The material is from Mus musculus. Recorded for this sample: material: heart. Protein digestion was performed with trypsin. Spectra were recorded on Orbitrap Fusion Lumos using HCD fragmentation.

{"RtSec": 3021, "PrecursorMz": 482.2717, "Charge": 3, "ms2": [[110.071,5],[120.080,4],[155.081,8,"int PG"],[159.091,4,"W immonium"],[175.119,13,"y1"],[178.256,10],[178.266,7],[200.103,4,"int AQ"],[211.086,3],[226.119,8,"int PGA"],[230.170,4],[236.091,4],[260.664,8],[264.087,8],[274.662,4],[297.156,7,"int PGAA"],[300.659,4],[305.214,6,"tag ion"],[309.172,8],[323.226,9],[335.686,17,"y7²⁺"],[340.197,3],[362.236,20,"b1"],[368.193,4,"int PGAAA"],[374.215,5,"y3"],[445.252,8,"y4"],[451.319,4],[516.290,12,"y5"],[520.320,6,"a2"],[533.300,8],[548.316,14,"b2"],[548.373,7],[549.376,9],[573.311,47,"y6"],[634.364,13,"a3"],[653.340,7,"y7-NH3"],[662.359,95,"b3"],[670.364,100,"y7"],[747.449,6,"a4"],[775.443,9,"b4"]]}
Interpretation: (tmtpro)-GWNLPGAAAQR
Est. probability: 0.99
Error: +1.8 ppm
Cleavages seen: 9 of 10
Protein: N-acetylated-alpha-linked acidic dipeptidase 2 (Naalad2, Q9CZR2)
Location: 235-245
Protein's organism: Mus musculus